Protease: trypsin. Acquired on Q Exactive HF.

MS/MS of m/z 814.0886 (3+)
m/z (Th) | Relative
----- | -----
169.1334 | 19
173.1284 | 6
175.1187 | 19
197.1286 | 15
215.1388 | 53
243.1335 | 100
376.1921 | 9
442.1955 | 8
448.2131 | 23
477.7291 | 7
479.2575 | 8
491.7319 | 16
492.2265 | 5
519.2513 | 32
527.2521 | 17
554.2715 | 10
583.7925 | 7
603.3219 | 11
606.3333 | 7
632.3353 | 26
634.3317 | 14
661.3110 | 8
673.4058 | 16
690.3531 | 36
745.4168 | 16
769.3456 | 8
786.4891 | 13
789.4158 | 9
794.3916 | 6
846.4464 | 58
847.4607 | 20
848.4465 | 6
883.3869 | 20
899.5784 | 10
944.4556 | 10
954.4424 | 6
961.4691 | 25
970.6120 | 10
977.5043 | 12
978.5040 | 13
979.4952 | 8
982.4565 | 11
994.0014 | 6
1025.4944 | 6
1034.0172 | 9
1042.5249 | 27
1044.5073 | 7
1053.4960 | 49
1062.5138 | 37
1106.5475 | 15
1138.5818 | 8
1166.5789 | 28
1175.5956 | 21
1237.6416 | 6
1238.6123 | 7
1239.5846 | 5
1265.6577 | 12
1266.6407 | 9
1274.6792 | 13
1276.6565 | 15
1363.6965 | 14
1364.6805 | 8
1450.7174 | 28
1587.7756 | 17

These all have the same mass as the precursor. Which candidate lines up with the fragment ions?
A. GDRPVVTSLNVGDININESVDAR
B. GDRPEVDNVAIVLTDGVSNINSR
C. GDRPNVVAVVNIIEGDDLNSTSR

Final answer: B, GDRPEVDNVAIVLTDGVSNINSR. The b and y ion matches total 1 for A, 20 for B and 1 for C.

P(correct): 0.99
Matched peaks:
175.1187: y1
376.1921: y3
442.1955: b8^2+
491.7319: b9^2+
527.2521: b10^2+
583.7925: b11^2+
603.3219: y5
690.3531: y6
769.3456: b7
789.4158: y7
846.4464: y8
883.3869: b8
961.4691: y9
982.4565: b9
1025.4944: a10
1044.5073: y10-18
1053.4960: b10
1062.5138: y10
1138.5818: a11
1166.5789: b11
1175.5956: y11
1265.6577: b12
1274.6792: y12
Likely interfering peptide: LEIPVGGSVHSSGIEMTLLAGSER/3 at m/z 813.76, with b2 243.1335, y4 448.2131, y5 519.2513, y6 632.3353, y7 745.4168, y9 977.5043, y10 1106.5475, y12 1276.6565, y14 1450.7174, y15 1587.7756